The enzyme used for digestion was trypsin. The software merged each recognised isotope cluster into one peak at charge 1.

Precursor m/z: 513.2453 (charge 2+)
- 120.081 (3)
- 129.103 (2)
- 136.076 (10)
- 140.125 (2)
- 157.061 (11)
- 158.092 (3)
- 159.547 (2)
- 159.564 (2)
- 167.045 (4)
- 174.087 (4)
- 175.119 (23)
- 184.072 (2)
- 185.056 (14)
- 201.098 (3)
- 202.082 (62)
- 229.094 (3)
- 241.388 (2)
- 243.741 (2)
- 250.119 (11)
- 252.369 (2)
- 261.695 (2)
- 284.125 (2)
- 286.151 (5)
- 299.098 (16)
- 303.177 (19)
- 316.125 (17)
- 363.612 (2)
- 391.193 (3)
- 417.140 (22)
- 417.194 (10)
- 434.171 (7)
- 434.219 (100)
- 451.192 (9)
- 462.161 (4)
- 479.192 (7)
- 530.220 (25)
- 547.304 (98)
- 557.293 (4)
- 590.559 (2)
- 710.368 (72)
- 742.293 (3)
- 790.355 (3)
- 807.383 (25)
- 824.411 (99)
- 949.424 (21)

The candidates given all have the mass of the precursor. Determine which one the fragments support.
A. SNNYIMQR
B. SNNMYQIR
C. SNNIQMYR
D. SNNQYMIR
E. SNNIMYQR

The answer is A. Matched b and y fragment ions: 9 for A, 5 for B, 5 for C, 5 for D and 6 for E.

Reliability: 99%
Assignments: imm Y (136.076), y1-NH3 (158.092), a2 (174.087), y1 (175.119), b2-H2O (184.072), b2-NH3 (185.056), int. NN-CO (201.098), b2 (202.082), int. NN (229.094), y2-NH3 (286.151), b3-NH3 (299.098), y2 (303.177), b3 (316.125), y3-NH3 (417.194), y3 (434.219), a4 (451.192), b4-NH3 (462.161), b4 (479.192), y4 (547.304), y5 (710.368), y6-NH3 (807.383), y6 (824.411)